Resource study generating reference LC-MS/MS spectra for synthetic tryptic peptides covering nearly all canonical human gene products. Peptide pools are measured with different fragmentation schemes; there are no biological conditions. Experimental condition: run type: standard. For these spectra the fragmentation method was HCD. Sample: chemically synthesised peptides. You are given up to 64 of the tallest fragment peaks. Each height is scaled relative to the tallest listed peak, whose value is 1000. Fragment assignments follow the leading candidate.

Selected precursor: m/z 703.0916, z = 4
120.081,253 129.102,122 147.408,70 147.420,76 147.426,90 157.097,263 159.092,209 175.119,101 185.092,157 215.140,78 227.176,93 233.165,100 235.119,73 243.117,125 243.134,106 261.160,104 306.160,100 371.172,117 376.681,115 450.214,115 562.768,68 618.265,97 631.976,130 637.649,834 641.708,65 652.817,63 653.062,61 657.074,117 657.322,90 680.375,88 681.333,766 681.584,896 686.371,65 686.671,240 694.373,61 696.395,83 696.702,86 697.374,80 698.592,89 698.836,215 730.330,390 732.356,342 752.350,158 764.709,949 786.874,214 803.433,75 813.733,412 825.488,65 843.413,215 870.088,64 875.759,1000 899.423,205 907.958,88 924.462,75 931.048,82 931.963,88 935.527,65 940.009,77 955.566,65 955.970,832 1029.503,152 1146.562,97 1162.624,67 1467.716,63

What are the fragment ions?
y1 175.119
y5 618.265
y11 2+ 730.330
y12 2+ 786.874
y13 2+ 843.413
y15 2+ 955.970
y15 3+ 637.649
y16 2+ 1029.503
y16 3+ 686.671
y17 3+ 732.356
y18 2+ 1146.562
y18 3+ 764.709
y19 3+ 813.733
y20 3+ 875.759
y20 4+ 657.074
y21 4+ 681.333
b2 185.092
b3 371.172
b6 752.350
b6 2+ 376.681
b7 899.423
b7 2+ 450.214
b9 2+ 562.768
a2 157.097
precursor-H2O 4+ 698.592
precursor-NH3 4+ 698.836
internal IL 227.176
internal PH 235.119
immonium F 120.081
immonium W 159.092
y20 4+ 13C 657.322
y21 4+ 13C 681.584

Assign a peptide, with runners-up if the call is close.
SPWFPHFPQILPREWSWC[Carbamidomethyl]GPER
Estimated confidence: near certain, 99%